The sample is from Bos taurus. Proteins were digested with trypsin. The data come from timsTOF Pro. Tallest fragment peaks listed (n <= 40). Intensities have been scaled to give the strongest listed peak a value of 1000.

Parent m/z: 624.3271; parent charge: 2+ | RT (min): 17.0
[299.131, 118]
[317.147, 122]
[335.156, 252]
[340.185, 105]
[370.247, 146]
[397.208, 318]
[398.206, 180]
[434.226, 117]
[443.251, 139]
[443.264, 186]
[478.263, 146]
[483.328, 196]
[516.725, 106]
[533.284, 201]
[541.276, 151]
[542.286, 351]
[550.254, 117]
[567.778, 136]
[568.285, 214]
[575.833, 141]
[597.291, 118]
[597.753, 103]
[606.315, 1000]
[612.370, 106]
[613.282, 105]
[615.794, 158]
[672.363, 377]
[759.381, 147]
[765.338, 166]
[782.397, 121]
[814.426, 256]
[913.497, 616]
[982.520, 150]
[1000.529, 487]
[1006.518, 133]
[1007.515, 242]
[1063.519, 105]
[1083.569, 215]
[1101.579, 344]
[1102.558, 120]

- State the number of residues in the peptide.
  11 residues long.

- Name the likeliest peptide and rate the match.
  * IQKLESDVSTQ, 99%

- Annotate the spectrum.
  317.147 → y3-H2O
335.156 → y3
370.247 → b3
434.226 → y4
483.328 → b4
542.286 → b10-H2O 2+
567.778 → y10 2+
612.370 → b5
765.338 → y7
814.426 → b7
913.497 → b8
982.520 → b9-H2O
1000.529 → b9
1006.518 → y9
1083.569 → b10-H2O
1101.579 → b10